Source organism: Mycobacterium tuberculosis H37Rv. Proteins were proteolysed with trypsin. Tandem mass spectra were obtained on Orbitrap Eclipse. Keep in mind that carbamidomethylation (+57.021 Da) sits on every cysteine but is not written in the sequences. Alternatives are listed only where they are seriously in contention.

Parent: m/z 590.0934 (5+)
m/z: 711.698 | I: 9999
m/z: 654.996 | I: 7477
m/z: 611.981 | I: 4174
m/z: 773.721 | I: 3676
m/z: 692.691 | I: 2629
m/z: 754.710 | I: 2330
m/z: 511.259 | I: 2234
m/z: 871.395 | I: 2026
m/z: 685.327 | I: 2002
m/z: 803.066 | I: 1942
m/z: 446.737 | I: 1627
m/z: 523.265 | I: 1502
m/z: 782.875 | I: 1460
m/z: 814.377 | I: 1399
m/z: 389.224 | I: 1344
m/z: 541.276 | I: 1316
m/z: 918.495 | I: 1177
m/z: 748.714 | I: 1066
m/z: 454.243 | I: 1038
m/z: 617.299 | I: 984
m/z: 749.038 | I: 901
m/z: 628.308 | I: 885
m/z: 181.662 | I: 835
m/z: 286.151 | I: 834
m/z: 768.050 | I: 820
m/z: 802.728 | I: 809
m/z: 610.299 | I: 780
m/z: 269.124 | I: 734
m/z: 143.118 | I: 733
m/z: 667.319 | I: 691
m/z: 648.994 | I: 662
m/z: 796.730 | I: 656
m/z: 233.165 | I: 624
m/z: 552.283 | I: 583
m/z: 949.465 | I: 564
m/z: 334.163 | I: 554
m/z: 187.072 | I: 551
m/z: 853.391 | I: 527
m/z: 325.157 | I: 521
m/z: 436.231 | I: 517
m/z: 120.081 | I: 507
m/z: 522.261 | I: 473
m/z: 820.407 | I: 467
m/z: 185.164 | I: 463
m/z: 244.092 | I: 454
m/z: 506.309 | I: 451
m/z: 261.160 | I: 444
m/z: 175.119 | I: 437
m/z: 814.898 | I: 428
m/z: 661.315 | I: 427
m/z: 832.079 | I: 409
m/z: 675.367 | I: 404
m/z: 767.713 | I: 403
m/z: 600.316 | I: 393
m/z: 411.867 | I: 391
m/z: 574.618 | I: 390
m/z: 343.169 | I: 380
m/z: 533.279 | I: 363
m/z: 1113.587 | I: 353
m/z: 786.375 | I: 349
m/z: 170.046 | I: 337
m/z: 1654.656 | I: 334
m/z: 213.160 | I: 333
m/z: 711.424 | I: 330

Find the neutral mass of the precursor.
Applying (m/z − 1.00728) × 5 yields 2945.431 Da.

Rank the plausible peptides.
{"ERPASSGEGLELRPFSPDEDRDIFAR": 0.99}

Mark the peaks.
y1 +R (175.119), y4 +IFA (506.309), y6 2+ +RD (389.224), y7 2+ +D (446.737), y8 2+ +E (511.259), y10 2+ +PD (617.299), y10 3+ (411.867), y13 2+ +PFS (782.875), y15 3+ +LR (611.981), y16 3+ +E (654.996), y17 3+ +L (692.691), y18 3+ +G (711.698), y19 3+ +E (754.710), y20 3+ +G (773.721), y21 3+ +S (802.728), b2 +ER (286.151), b4 +PA (454.243), b5 +S (541.276), b6 +S (628.308), b7 +G (685.327), b7 2+ (343.169), b8 +E (814.377), b9 +G (871.395), b2-NH3 (269.124), b4-H2O (436.231), b5-H2O (523.265), b6-H2O (610.299), b7-H2O (667.319), b7-H2O 2+ (334.163), b9-H2O (853.391), a6 (600.316), a8 (786.375), int(GE) (187.072), int(IF-CO) (233.165), int(GEG) (244.092), int(IF) (261.160), immonium F (120.081), y21 3+ iso1 (803.066)

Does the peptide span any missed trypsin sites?
1 skipped, after R21.

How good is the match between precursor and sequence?
Computed m/z 590.0926, giving +1.3 ppm error.

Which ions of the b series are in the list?
b2, b4, b5, b6, b7, b8 and b9.

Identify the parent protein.
GCN5-related N-acetyltransferase (Rv0730, I6XW38), residues 105 to 130.